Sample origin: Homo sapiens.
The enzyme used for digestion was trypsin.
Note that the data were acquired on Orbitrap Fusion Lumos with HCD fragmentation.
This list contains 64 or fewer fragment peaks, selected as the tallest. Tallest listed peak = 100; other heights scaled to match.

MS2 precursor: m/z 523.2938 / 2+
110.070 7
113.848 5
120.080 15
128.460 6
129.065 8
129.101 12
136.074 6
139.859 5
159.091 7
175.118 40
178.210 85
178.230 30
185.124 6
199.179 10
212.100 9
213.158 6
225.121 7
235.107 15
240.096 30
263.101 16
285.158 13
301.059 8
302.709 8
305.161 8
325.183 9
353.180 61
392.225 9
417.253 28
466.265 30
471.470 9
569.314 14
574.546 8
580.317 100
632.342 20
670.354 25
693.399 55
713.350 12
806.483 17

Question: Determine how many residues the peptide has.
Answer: It has 7 residues.

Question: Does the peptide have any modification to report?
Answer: Yes, the peptide carries cyclisation to pyroglutamate on the N-terminus and a diglycine remnant of ubiquitin on K6.

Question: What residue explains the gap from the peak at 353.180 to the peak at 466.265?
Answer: Taking the difference yields 113.085, in agreement with leucine or isoleucine (L/I), residue mass 113.084.

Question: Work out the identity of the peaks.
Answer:
136.074 immonium Y
175.118 y1+
212.100 a2+
240.096 b2+
325.183 a3+
353.180 b3+
417.253 y2+
466.265 b4+
580.317 y3+
693.399 y4+
806.483 y5+

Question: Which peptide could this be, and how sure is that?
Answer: [-17.0265]-QQLLYK[+114.0429]R
How sure: 0.99

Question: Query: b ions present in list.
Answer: b2, b3 and b4.

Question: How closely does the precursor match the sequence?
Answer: The computed m/z is 523.2931; the error is therefore +1.4 ppm.

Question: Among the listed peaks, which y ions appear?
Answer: y1, y2, y3, y4 and y5.